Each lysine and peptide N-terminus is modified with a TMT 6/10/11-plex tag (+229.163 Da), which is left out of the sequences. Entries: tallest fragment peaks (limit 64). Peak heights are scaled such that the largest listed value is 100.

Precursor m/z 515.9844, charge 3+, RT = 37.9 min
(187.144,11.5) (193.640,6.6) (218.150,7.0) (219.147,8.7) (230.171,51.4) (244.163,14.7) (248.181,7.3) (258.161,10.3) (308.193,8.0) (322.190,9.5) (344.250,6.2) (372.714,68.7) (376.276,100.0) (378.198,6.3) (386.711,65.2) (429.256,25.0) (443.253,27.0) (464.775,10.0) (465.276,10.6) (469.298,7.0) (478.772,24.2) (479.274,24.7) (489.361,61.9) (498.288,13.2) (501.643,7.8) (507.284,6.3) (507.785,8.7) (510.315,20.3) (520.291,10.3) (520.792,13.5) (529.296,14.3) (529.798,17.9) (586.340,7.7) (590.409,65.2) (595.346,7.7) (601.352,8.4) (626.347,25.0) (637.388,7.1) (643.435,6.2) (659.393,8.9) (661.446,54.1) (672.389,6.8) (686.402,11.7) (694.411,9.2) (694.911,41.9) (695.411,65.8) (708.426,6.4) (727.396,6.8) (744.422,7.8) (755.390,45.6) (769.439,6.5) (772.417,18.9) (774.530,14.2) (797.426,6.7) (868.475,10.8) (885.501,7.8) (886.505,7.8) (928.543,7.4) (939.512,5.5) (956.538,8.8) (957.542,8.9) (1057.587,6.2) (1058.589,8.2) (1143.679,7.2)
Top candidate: REQELATLK
Confidence: 99%
Modified residues: only the fixed ones
Elemental formula: C62[13C]8H122N16[15N]2O20
Share of listed intensity explained: 63%
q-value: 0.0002
Observed mass: 1544.931 Da
Order not fixed by the main ion series: none
Annotated peaks: y(1)+ 376.28, y(2)+ 489.36, y(3)+ 590.41, y(4)+ 661.45, y(5)+ 774.53, b(1)++ 193.64, b(2)++ 258.16, b(3)++ 322.19, b(4)+ 772.42, b(4)++ 386.71, b(5)+ 885.50, b(5)++ 443.25, b(6)+ 956.54, b(6)++ 478.77, b(7)+ 1057.59, b(7)++ 529.30, y(4)-H2O+ 643.44, b(2)-NH3+ 498.29, b(3)-NH3+ 626.35, b(4)-NH3+ 755.39, b(4)-NH3++ 378.20, b(5)-NH3+ 868.48, b(6)-NH3+ 939.51, b(7)-H2O++ 520.29, a(4)+ 744.42, a(6)+ 928.54, tag ion 230.17, b(6)++ 13C 479.27, b(7)++ 13C 529.80, b(5)+ 13C 886.51, b(6)+ 13C 957.54, b(7)+ 13C 1058.59

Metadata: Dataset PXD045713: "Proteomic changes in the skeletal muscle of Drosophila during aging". Species sampled: Drosophila melanogaster. Sample details: run type: fraction series; strain: w1118; material: thorax (skeletal muscle), male; mixed conditions: age 1 week and 8 weeks; fraction: 13. Proteins were proteolysed with trypsin. Note that the data were acquired on Orbitrap Fusion with HCD fragmentation.